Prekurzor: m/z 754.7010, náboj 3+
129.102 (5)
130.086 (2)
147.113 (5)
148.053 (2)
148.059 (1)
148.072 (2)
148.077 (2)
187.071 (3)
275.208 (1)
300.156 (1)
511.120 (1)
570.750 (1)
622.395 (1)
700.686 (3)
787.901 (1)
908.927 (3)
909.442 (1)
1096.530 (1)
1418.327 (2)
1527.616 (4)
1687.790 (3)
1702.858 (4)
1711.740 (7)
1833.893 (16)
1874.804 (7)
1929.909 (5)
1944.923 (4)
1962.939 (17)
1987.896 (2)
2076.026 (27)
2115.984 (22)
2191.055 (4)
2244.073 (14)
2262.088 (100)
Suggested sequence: ADLEMQIESLTEELAYLKK + a calcium ion in place of two protons (+37.947 Da) (site open), 90%
Protein: Keratin, type I cytoskeletal 10 (KRT10, P13645); Taxon: Homo sapiens; Neutral mass: 2261.081 Da
Fragment annotation:
y(1)	147.11
y(2)	275.21
y(5)	622.40
y(13)^2	787.90
y(14)	1702.86
y(15)	1833.89
y(16)	1962.94
y(17)	2076.03
y(18)	2191.06
b(2)	187.07
b(3)	300.16
b(13)	1527.62
b(15)	1711.74
b(16)	1874.80
b(17)	1987.90
b(18)	2115.98
y(1)-H2O	129.10
y(1)-NH3	130.09
y(16)-H2O	1944.92
parent	2262.09

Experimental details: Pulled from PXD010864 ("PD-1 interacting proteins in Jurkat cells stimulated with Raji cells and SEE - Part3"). The sample derives from Homo sapiens. Sample details: strain: Jurkat T cells with Raji B cells; material: cell lysate; extract: Strep-Tactin affinity purification of PD-1 complexes. The protein sample was treated with trypsin for digestion. Which instrument? Orbitrap Fusion Lumos. Note that fragments of known charge are reported as if singly charged.